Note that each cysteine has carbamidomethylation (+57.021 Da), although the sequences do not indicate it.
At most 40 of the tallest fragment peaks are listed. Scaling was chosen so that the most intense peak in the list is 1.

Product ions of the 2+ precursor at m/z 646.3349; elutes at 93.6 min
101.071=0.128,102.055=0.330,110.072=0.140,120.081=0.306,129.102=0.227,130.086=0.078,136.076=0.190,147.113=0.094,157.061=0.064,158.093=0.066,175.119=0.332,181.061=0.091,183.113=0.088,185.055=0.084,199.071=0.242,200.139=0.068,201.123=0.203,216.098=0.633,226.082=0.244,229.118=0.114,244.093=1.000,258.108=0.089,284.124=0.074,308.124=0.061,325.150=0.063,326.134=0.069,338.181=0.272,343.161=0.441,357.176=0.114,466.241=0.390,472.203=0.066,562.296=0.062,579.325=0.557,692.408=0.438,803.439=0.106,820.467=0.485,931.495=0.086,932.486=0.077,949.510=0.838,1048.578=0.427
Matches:
1. NEVEQLLQYR	0.99
Chemical formula: C56H90N16O19 | Theoretical neutral mass: 1290.6568 Da | Matched intensity: 83% | Backbone bonds with an ion: 8 of 9 | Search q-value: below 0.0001 | Measured neutral mass: 1290.655 Da
Labelled peaks: b2 244.09, y7 949.51, a2 216.10, y4 579.33, y6 820.47, b3 343.16, y5 692.41, y8 1048.58, y3 466.24, y1 175.12, E immonium 102.06, y2 338.18, b2-18 226.08, int EV-28 201.12, Y immonium 136.08, Q immonium 101.07, int VEQ 357.18, int EV 229.12, y6-17 803.44, int EQ 258.11, y7-18 931.50, y7-17 932.49, b3-17 326.13, b4 472.20, y1-17 158.09, b3-18 325.15, y4-17 562.30

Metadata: The sample analysed here came from Dicentrarchus labrax. Sample conditions: material: liver; time: 85 days of feeding. For digestion, trypsin was used. The peptides were measured on Q Exactive.